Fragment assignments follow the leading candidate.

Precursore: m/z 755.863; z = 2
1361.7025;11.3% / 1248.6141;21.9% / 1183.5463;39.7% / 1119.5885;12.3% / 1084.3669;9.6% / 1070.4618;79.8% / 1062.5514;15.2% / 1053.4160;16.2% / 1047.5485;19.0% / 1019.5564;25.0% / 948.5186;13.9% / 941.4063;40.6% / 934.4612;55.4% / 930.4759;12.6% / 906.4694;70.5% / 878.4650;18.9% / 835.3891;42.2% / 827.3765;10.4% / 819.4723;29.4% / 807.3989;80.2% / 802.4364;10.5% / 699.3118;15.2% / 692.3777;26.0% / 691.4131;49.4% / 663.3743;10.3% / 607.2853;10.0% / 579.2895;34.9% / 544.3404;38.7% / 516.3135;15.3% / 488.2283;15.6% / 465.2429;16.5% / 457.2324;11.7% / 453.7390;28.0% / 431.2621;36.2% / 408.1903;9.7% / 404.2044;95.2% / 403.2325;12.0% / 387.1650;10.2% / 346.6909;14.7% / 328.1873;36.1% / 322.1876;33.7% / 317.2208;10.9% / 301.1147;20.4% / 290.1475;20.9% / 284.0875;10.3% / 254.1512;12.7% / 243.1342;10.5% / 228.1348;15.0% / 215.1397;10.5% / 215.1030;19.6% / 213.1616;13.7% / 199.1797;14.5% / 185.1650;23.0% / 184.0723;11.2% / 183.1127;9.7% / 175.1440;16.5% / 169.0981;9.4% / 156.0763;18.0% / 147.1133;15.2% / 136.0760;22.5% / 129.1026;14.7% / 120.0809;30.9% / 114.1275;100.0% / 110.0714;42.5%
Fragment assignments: {"y2": 322.1876, "y5": 699.3118, "y6": 827.3765, "y7": 941.4063, "y8": 1070.4618, "y9": 1183.5463, "b2": 215.1030, "b3": 328.1873, "y8-NH3": 1053.4160, "imm. F": 120.0809}
Proposed peptide: VDIIENQVM(+31.99)DFR
Reliability: 0.90
Theoretical neutral mass: 1509.7133 Da
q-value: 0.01
Observed mass: 1509.711 Da

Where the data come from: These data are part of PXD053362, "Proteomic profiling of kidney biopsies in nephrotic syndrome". The biological material was derived from Homo sapiens. Sample conditions: material: laser-microdissected kidney biopsy tissue (FFPE); clinical group: idiopathic nephrotic syndrome. The protein sample was treated with trypsin for digestion. Measured on Orbitrap Exploris 480 (HCD).